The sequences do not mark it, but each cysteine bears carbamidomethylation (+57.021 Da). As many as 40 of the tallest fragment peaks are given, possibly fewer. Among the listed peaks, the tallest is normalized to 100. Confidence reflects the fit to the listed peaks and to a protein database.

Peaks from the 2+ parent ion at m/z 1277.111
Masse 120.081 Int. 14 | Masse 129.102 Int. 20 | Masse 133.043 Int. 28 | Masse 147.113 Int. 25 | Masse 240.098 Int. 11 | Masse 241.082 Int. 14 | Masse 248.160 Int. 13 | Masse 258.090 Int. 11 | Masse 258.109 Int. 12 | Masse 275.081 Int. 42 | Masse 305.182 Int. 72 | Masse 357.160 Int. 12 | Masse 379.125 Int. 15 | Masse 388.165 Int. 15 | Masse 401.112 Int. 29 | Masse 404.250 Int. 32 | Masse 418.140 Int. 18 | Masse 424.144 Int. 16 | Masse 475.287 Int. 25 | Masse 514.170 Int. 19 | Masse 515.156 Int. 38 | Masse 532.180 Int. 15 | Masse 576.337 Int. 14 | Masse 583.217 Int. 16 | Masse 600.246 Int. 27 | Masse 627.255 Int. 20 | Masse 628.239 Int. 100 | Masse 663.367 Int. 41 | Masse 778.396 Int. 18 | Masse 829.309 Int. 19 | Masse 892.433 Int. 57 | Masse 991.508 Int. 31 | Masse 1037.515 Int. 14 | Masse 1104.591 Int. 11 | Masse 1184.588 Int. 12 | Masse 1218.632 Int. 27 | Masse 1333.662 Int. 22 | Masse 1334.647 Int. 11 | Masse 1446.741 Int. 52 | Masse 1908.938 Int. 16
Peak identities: 147.113 -> y1; 248.160 -> y2; 305.182 -> y3; 404.250 -> y4; 475.287 -> y5; 576.337 -> y6; 663.367 -> y7; 778.396 -> y8; 892.433 -> y9; 991.508 -> y10; 1104.591 -> y11; 1218.632 -> y12; 1333.662 -> y13; 1446.741 -> y14; 1908.938 -> y18; 258.109 -> b2; 418.140 -> b3; 532.180 -> b4; 129.102 -> y1-H2O; 240.098 -> b2-H2O; 241.082 -> b2-NH3; 401.112 -> b3-NH3; 514.170 -> b4-H2O; 515.156 -> b4-NH3; 627.255 -> b5-H2O; 628.239 -> b5-NH3; 829.309 -> b7-H2O; 275.081 -> internal-CN; 388.165 -> internal-CNI; 120.081 -> imm(F); 133.043 -> imm(C(cam))
Best hit: QECNISDFILDNLVNDSTAVGTK
Probability: 99%
Mods: only the fixed ones
Calculated monoisotopic mass: 2552.2064 Da
Order taken from the database: Q1-E2, S6-I9

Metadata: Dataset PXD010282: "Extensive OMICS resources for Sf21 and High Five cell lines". Species listed for the study: Spodoptera frugiperda and Trichoplusia ni. Sample details: strain: Sf21; material: cells; extract: tryptic peptides, high pH reversed-phase prefractionated; method: MaxQuant Andromeda peak list, HCD FTMS. Protease for the digest: trypsin. Multiply charged fragments may be listed at their singly charged m/z, since the data were charge-deconvoluted.